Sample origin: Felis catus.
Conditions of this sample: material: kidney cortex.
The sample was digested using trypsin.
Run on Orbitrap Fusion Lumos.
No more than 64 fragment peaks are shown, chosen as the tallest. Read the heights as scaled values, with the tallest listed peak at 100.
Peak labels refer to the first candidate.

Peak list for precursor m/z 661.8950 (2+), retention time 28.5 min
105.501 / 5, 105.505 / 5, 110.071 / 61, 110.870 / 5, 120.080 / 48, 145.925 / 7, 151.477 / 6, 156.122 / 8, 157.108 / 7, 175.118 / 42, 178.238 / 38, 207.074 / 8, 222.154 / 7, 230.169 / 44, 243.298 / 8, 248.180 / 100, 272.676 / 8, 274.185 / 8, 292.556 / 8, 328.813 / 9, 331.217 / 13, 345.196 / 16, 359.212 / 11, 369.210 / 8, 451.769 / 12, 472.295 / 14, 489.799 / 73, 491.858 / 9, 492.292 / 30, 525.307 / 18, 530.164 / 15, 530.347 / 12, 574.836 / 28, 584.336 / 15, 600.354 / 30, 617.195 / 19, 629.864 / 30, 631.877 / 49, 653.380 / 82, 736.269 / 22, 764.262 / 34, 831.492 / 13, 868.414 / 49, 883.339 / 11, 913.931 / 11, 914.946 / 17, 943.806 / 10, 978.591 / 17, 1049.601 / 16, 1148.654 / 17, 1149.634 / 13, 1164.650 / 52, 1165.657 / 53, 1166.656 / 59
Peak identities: immonium F = 120.080 | y1-H2O = 157.108 | y1 = 175.118 | whole tag = 230.169 | y2 = 274.185 | b1 = 345.196 | b4++ = 451.769 | y6++ = 489.799 | y4 = 492.292 | b5++ = 525.307 | b6++ = 574.836 | p-NH3++ = 653.380 | b3 = 831.492 | y6 = 978.591 | b5 = 1049.601 | b6 = 1148.654
Peptide call: (+229.16)-DK(+229.16)EAFVR
Chance of being right: 85%
Mods: a TMT 6/10/11-plex tag on the N-terminus and a TMT 6/10/11-plex tag on K2; Molecular formula: C54[13C]8H101N13[15N]2O16; Calculated mass: 1321.7760 Da; Mass error: -0.4 ppm; Matched intensity: 36%; Backbone bonds with an ion: 5 of 6; From protein: Malic enzyme (ME3, A0ABI7YKI8); Location: 668-674; Taxon: Felis catus; Stretches of unproven order: K2-E3